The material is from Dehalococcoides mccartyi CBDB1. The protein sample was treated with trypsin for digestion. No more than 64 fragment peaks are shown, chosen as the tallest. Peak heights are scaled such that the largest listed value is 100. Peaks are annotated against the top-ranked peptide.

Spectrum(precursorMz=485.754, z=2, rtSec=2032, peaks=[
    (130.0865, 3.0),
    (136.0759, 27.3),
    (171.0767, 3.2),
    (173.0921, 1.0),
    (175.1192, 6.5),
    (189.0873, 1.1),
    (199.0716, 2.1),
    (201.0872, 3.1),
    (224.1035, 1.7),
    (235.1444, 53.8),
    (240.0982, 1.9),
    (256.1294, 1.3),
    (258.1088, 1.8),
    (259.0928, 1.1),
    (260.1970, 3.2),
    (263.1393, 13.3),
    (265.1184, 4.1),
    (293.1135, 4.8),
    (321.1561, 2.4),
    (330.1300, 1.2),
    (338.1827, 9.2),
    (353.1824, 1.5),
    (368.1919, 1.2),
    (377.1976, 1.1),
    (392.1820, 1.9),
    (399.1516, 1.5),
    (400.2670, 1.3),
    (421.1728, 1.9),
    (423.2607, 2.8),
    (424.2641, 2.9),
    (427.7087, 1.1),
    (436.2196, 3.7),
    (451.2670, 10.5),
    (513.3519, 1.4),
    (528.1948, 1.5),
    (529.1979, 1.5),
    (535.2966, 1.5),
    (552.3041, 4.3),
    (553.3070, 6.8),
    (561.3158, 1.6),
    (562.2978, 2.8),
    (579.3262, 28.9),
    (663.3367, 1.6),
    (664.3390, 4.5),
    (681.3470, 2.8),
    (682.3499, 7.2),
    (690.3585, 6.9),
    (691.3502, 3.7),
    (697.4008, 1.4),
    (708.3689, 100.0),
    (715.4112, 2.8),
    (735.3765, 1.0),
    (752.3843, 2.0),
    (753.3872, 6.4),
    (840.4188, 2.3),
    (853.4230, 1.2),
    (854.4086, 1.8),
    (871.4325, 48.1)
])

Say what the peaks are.
175.1192 (y1+), 338.1827 (y2+), 451.2670 (y3+), 579.3262 (y4+), 708.3689 (y5+), 871.4325 (y6+), 436.2196 (y6++), 263.1393 (b2+), 392.1820 (b3+), 321.1561 (y2-NH3+), 561.3158 (y4-H2O+), 562.2978 (y4-NH3+), 690.3585 (y5-H2O+), 853.4230 (y6-H2O+), 854.4086 (y6-NH3+), 427.7087 (y6-NH3++), 235.1444 (a2+), 240.0982 (int EQ-H2O), 258.1088 (int EQ), 265.1184 (int YE-CO), 293.1135 (int YE), 421.1728 (int YEQ), 136.0759 (imm(Y))

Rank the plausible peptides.
VYEQIYR
Probability: 99%
Likely also present: ESAEEYLK, 2+, precursor 484.73. Ions: 260.1970 (y2+), 423.2607 (y3+), 552.3041 (y4+), 681.3470 (y5+), 752.3843 (y6+)